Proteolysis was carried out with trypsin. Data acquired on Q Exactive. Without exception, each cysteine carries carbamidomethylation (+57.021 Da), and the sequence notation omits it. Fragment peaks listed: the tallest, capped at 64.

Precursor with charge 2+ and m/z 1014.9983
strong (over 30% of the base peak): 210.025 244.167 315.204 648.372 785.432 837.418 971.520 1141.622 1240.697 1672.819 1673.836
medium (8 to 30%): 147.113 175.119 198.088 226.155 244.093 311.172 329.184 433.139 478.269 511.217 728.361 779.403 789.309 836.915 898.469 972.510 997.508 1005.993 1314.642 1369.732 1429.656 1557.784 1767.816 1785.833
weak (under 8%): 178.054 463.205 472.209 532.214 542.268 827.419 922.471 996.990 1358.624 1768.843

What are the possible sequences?
EGGLDGMEVGIWHGLYAPK
Estimated confidence: very high, 99%
Not ruled out: none

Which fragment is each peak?
147.113 -> y1, 244.167 -> y2, 315.204 -> y3, 478.269 -> y4, 648.372 -> y6, 785.432 -> y7, 971.520 -> y8, 1141.622 -> y10, 1240.697 -> y11, 1369.732 -> y12, 1557.784 -> y14, 779.403 -> y14++, 1672.819 -> y15, 836.915 -> y15++, 244.093 -> b3, 472.209 -> b5, 789.309 -> b8, 1785.833 -> b17, 226.155 -> y2-H2O, 511.217 -> b6-H2O, 1767.816 -> b17-H2O, 1005.993 -> precursor-H2O++, 433.139 -> int(DGME), 837.418 -> y15++ M+1, 1673.836 -> y15 M+1

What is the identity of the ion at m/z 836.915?
Assignment for m/z 836.915: y15++, i.e. the last 15 residues (DGMEVGIWHGLYAPK), charge 2+.